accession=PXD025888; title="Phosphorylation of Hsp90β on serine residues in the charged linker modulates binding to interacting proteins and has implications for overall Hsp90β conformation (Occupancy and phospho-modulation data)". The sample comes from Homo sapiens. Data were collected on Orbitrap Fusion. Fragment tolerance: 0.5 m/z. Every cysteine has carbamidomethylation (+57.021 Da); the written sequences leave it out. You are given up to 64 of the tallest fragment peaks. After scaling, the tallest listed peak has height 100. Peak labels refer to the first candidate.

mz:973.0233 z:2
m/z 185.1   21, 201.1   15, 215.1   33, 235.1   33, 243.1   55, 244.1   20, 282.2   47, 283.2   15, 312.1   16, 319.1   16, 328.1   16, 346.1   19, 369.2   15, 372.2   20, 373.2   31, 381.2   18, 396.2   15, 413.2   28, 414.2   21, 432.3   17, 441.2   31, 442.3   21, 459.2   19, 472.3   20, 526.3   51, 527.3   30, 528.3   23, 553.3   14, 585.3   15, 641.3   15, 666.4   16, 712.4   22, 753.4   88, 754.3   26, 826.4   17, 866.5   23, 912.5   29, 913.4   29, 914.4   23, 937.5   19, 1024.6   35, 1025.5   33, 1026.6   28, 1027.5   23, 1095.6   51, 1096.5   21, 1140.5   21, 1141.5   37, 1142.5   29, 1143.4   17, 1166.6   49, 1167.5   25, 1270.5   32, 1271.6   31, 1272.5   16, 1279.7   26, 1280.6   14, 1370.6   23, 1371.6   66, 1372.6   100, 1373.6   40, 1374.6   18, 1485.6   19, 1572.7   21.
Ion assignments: {"y3 +MSK[Label:13C(6)15N(2)]": 373.2, "y4 +V": 472.3, "y5 +L": 585.3, "y7 +PA": 753.4, "y8 +L": 866.5, "y9 +A": 937.5, "y10 +S": 1024.6, "y11 +A": 1095.6, "y12 +A": 1166.6, "y13 +L": 1279.7, "b2 +YA": 235.1, "b6": 666.4, "y7 isotope": 754.3, "y11 isotope": 1096.5, "y12 isotope": 1167.5, "y13 isotope": 1280.6}
Peptide candidates:
* YAICSALAASALPALVMSK[Label:13C(6)15N(2)] | 0.99
Modifications: a heavy SILAC label on K19 | Formula: C80[13C]6H145N19[15N]2O25S2 | Theoretical neutral mass: 1944.0304 Da | Precursor mass error: +0.9 ppm | Cleavages seen: 11 of 18 | Source protein: Large ribosomal subunit protein uL4 (RPL4, P36578) | Observed mass: 1944.032 Da